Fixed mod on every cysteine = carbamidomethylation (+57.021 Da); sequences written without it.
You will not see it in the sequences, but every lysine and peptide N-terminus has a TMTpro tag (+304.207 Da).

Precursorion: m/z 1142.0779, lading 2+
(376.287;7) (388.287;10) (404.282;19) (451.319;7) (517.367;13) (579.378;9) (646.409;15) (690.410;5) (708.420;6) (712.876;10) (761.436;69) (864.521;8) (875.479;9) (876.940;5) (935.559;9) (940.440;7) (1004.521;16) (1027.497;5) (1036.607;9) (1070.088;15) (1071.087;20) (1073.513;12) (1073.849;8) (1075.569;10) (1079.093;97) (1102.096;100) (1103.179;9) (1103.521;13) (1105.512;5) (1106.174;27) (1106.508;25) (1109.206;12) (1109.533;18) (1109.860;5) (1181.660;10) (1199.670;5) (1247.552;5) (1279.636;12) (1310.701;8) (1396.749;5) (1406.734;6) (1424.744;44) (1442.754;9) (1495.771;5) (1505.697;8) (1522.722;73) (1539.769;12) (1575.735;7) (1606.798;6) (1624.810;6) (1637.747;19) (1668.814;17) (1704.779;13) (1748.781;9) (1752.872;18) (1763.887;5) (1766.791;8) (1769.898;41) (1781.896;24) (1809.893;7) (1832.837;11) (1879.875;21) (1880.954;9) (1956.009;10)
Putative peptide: VIEDNEYT[+79.9663]AREGAK
Reliability: likely, 80%
Could also be: VIEDNEY[+79.9663]TAREGAK [long shot, 15%]
Protein: Tyrosine-protein kinase Lyn (Lyn, P25911)
Position in protein: 391-404
Explained peaks, taking the likeliest candidate: 376.287 (a1); 404.282 (b1); 451.319 (y1); 517.367 (b2); 579.378 (y3); 646.409 (b3); 690.410 (y4-H2O); 708.420 (y4); 712.876 (y10-H3PO4++); 761.436 (b4); 864.521 (y5); 875.479 (b5); 935.559 (y6); 940.440 (y13++); 1004.521 (b6); 1181.660 (y8-H3PO4); 1279.636 (y8); 1310.701 (y9-H3PO4); 1424.744 (y10-H3PO4); 1505.697 (y10-NH3); 1522.722 (y10); 1539.769 (y11-H3PO4); 1575.735 (b10); 1606.798 (b11-H3PO4); 1637.747 (y11); 1668.814 (y12-H3PO4); 1704.779 (b11); 1748.781 (y12-H2O); 1766.791 (y12); 1781.896 (y13-H3PO4); 1832.837 (b13); 1879.875 (y13)

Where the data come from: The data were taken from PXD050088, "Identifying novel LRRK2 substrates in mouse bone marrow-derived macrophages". The sample was sourced from Mus musculus. Conditions of this sample: material: bone marrow-derived macrophages. Enzyme used for proteolysis: trypsin. Fragmentation was carried out by CID, with Orbitrap Eclipse as the instrument.